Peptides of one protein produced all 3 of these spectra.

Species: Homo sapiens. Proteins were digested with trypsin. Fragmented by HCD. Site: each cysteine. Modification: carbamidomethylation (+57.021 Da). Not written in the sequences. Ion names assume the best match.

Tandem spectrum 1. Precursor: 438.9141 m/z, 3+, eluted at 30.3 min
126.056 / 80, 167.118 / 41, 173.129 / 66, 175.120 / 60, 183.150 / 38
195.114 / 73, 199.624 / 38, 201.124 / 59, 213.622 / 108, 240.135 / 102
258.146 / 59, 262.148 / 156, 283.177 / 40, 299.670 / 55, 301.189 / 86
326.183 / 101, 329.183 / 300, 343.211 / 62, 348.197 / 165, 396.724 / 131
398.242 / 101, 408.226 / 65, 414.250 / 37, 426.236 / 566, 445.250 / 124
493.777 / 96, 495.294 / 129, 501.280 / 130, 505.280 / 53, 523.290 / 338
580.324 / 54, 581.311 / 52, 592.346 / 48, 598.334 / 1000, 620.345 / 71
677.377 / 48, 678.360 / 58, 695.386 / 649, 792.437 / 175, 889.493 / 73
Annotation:
ion	m/z
PP-CO internal	167.118
a2	173.129
y1	175.120
PP internal	195.114
b2	201.124
b3-H2O	240.135
b3	258.146
y6(2+)	299.670
a4	301.189
y3-NH3	326.183
b4	329.183
y3	343.211
y7(2+)	348.197
y8(2+)	396.724
a5	398.242
b5-H2O	408.226
y4	414.250
b5	426.236
y9(2+)	445.250
y10(2+)	493.777
a6	495.294
y5	501.280
b6-H2O	505.280
b6	523.290
y6-H2O	580.324
y6-NH3	581.311
a7	592.346
y6	598.334
b7	620.345
y7-H2O	677.377
y7-NH3	678.360
y7	695.386
y8	792.437
y9	889.493
Leading candidate: LSGAPPPPPSAPAR (confident)

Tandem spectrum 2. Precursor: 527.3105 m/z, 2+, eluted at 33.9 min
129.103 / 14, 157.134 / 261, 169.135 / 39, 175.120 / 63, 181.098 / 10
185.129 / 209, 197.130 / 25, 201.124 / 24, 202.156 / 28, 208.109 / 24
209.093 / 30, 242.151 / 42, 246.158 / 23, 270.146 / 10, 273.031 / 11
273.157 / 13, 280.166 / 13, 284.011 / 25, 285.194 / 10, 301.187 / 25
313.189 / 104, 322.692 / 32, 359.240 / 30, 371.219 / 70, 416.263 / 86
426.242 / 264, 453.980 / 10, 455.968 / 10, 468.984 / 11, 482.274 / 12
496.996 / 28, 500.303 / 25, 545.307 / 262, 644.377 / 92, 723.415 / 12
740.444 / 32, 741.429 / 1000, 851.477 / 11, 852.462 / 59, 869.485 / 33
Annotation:
ion	m/z
a2	157.134
PV-CO internal	169.135
y1	175.120
b2	185.129
PV internal	197.130
LQ internal	242.151
y2	246.158
y5(2+)	273.157
a3	285.194
b3	313.189
y6(2+)	322.692
y3	359.240
y7(2+)	371.219
y4	416.263
y5	545.307
y6	644.377
y7	741.429
y8-NH3	852.462
y8	869.485
Leading candidate: ALQPVQ[Deamidated]GLAR (confident)

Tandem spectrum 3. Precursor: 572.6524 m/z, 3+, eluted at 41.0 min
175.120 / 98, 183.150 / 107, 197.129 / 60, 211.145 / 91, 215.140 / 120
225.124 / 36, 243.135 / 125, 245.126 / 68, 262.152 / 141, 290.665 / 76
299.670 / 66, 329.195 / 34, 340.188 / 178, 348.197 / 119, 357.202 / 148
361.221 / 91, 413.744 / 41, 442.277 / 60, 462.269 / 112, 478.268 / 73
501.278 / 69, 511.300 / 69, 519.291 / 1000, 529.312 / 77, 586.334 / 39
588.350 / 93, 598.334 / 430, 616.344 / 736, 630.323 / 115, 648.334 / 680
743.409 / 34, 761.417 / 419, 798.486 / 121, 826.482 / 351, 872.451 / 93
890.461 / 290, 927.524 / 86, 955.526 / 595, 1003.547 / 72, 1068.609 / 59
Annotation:
ion	m/z
y1	175.120
PL-CO internal	183.150
TI-H2O internal	197.129
PL internal	211.145
TI internal	215.140
LE-H2O internal	225.124
LE internal	243.135
y2-NH3	245.126
y2	262.152
b6-H2O(2+)	299.670
b3	329.195
PLE internal	340.188
b7-H2O(2+)	348.197
b7(2+)	357.202
y3	361.221
b8(2+)	413.744
b4	442.277
y4	462.269
b9(2+)	478.268
y5-H2O	501.278
b5-H2O	511.300
y5	519.291
b5	529.312
a6	588.350
b6-H2O	598.334
b6	616.344
y6-H2O	630.323
y6	648.334
y7-H2O	743.409
y7	761.417
a8	798.486
b8	826.482
y8-H2O	872.451
y8	890.461
a9	927.524
b9	955.526
y9	1003.547
b10	1068.609
Leading candidate: RATISSPLELEGTVSR (confident)

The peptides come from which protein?
BLOC-1-related complex subunit 6 (BORCS6, Q96GS4).

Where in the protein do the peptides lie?
RATISSPLELEGTVSR (194-209), LSGAPPPPPSAPAR (227-240), ALQPVQGLAR (331-340).

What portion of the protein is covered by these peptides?
The peptides cover 40 of the 357 residues, i.e. 11%.